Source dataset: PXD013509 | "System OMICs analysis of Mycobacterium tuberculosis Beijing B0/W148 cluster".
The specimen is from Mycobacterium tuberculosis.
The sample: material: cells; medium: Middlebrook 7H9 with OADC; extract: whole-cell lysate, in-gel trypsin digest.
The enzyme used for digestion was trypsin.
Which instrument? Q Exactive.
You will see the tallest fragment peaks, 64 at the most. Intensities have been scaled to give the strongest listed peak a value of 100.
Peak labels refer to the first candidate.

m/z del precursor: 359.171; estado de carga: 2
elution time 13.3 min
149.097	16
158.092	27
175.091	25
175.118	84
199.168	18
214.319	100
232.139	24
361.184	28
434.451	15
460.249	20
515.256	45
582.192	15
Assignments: 175.118 = y1, 232.139 = y2, 361.184 = y3, 515.256 = y5, 158.092 = y1-NH3, 175.091 = a2
Leading candidate: AMGPEGR - 98%
Chemical formula: C28H48N10O10S
Monoisotopic mass: 716.3276 Da
Bonds covered: 4 of 6
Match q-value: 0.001
Protein's organism: Mycobacterium tuberculosis
Neutral mass: 716.327 Da